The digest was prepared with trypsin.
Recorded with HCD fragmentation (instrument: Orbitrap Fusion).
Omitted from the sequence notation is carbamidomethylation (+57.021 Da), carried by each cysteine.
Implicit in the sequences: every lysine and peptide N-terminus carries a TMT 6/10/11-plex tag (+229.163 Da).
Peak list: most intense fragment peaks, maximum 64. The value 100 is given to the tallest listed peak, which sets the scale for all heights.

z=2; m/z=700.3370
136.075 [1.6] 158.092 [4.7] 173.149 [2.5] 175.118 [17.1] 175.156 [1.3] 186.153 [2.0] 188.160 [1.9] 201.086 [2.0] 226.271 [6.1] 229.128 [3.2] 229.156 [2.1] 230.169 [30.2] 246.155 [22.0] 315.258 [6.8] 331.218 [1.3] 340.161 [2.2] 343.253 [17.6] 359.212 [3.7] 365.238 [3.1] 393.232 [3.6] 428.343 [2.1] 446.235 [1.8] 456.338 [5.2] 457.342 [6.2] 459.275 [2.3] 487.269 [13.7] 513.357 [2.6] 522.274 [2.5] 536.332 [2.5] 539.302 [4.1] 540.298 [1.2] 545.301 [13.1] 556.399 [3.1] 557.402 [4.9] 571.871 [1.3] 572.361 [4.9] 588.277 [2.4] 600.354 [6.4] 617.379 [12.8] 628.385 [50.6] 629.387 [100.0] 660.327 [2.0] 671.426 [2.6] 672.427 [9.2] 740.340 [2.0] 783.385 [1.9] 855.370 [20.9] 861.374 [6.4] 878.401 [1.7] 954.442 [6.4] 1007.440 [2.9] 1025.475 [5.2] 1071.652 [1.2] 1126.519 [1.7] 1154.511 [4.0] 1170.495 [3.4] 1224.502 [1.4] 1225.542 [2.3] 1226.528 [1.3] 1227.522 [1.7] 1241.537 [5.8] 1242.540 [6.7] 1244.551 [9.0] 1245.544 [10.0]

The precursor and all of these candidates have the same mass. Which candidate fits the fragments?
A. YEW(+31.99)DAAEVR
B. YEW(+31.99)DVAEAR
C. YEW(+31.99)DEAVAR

Option B. Matching the b and y ions to the spectrum gives 10 for A, 15 for B and 12 for C.

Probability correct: 90%
What each peak is:
230.169  intact tag
246.155  y2
855.370  b4
175.118  y1
545.301  y5
861.374  y7-NH3
954.442  b5
1025.475  b6
158.092  y1-NH3
1154.511  b7
393.232  b1
229.128  y2-NH3
365.238  a1
1007.440  y8
522.274  b2
1225.542  b8
660.327  y6
740.340  b3
446.235  y4
878.401  y7
1126.519  a7
136.075  immonium Y